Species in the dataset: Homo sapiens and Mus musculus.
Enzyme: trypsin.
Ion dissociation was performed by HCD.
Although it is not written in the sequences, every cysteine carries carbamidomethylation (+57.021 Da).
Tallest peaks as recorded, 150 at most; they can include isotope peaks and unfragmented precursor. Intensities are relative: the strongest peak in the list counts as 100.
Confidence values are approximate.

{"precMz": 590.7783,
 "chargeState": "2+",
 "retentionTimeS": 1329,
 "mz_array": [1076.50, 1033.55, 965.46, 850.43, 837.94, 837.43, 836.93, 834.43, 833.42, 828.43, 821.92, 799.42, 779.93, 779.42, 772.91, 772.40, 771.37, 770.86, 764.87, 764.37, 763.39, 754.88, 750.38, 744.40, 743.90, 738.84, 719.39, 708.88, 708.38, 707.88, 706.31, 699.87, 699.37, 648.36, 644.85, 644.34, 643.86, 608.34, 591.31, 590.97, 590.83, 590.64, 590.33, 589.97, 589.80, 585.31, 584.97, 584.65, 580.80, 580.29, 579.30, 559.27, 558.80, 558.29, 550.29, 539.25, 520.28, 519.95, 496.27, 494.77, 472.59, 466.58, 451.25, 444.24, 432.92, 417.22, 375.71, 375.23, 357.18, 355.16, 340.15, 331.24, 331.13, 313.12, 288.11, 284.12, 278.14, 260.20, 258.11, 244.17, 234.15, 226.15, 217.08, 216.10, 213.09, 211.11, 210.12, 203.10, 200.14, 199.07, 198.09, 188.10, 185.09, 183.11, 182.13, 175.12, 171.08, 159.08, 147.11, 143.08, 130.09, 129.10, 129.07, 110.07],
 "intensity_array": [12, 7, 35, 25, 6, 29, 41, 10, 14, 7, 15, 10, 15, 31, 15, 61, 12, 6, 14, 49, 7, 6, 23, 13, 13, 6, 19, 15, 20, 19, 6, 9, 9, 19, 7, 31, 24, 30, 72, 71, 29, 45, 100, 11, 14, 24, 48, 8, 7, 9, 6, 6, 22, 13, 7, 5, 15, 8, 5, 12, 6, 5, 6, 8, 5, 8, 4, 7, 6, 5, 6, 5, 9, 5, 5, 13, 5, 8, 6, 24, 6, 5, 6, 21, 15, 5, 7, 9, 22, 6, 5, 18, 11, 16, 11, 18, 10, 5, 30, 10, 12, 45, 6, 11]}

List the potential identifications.
NTDMATSEALK (prob. 99%)

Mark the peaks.
y1 147.11; y2 260.20; y3 331.24; y6 648.36; y7 719.39; y8 850.43; y9 965.46; b2 216.10; b3 331.13; y1-H2O 129.10; y1-NH3 130.09; b2-H2O 198.09; b2-NH3 199.07; b3-H2O 313.12; a2 188.10

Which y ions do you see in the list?
y1, y2, y3, y6, y7, y8 and y9.

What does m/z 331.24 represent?
The annotation at m/z 331.24 is y3, which stands for the last 3 residues (ALK), charge 1+.